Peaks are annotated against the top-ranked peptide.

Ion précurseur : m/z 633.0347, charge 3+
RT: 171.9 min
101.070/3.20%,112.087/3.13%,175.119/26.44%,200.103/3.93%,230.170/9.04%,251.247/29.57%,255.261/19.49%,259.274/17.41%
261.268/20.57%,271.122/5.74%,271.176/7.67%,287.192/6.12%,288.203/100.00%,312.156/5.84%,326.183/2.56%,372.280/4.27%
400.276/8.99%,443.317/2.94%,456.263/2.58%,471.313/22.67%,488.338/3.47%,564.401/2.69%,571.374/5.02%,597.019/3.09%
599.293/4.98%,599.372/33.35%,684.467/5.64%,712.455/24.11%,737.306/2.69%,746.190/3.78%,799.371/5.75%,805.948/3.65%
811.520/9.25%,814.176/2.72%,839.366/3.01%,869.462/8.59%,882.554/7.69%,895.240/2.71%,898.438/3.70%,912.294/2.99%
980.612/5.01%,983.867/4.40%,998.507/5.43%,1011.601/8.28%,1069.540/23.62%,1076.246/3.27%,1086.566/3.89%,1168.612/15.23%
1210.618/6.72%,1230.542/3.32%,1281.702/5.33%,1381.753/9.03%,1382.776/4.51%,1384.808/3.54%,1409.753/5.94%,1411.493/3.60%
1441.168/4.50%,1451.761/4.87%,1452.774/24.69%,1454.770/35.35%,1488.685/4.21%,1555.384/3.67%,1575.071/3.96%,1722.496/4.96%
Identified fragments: 175.119 [y1]; 288.203 [y2]; 1086.566 [y9]; 805.948 [y14²⁺]; 287.192 [b1]; 400.276 [b2]; 471.313 [b3]; 599.372 [b4]; 712.455 [b5]; 811.520 [b6]; 882.554 [b7]; 1011.601 [b8]; 271.176 [y2-NH3]; 869.462 [y7-NH3]; 998.507 [y8-NH3]; 1069.540 [y9-NH3]; 1168.612 [y10-NH3]; 1409.753 [y12-NH3]; 1281.702 [b10-NH3]; 372.280 [a2]; 443.317 [a3]; 571.374 [a4]; 200.103 [AQ internal]; 312.156 [PVD internal]; 101.070 [Q immonium]; 112.087 [R-NH3 immonium]; 230.170 [whole tag]
First choice: [TMT6plex]-GLAQLVAEMRPVDLR
ID confidence: 99%
Modifications: a TMT 6/10/11-plex tag on the N-terminus | Precursor error: +0.3 ppm | Share of listed intensity explained: 57% | Bonds covered: 10 of 14 | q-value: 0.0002 | From protein: Sperm microtubule inner protein 1 C-terminal domain-containing protein (MGAL_10B024071, A0A8B6G6D6) | Position in protein: 95-109 | Species: Mytilus galloprovincialis | Observed mass: 1896.082 Da

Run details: Species of origin: Mytilus galloprovincialis. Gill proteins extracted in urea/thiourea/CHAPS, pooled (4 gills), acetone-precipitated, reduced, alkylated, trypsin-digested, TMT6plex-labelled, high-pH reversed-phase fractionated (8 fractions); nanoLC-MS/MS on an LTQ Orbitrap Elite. Recorded for this sample: run type: fraction series; material: gills; mixed conditions: control, solvent control (acetone) and TDCPP 10 µg/L at 7 and 28 days; extract: high pH reversed-phase peptide fraction; fraction: fraction 7. Enzymatic digestion was performed using trypsin. Acquired on LTQ Orbitrap Elite.